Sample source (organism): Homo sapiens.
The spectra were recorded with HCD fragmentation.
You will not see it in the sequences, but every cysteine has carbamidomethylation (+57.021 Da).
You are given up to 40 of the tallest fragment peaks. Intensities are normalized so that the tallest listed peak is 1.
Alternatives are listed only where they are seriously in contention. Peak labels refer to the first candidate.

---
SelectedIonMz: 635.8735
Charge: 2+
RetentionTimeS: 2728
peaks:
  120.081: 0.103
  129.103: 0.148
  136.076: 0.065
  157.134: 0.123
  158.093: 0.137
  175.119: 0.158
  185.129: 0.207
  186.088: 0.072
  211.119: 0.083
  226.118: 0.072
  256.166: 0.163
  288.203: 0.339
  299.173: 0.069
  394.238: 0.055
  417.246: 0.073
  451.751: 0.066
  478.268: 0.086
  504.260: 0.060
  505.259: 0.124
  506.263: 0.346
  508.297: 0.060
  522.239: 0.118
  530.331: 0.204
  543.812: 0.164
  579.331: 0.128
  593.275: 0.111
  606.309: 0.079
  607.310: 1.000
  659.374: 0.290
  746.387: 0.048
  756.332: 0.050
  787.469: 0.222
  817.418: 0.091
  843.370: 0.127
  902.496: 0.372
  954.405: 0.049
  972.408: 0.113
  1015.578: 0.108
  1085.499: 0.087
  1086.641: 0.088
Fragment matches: 175.119: y1 +R, 288.203: y2 +I, 417.246: y3 +E, 530.331: y4 +I, 659.374: y5 +E, 787.469: y6 +K, 394.238: y6²⁺, 902.496: y7 +D, 451.751: y7²⁺, 1015.578: y8 +L, 508.297: y8²⁺, 543.812: y9²⁺ +A, 579.331: y10²⁺ +A, 185.129: b2 +LA, 256.166: b3 +A, 158.093: y1-NH3, 157.134: a2
ID: LAALDKEIEIR, probability 99%
Modifications: none
Monoisotopic mass: 1269.7293 Da
Mass error: +2.5 ppm
Explained intensity: 47%
Bond coverage: 10 of 10
Organism: Homo sapiens
Measured neutral mass: 1269.732 Da
Order taken from the database: none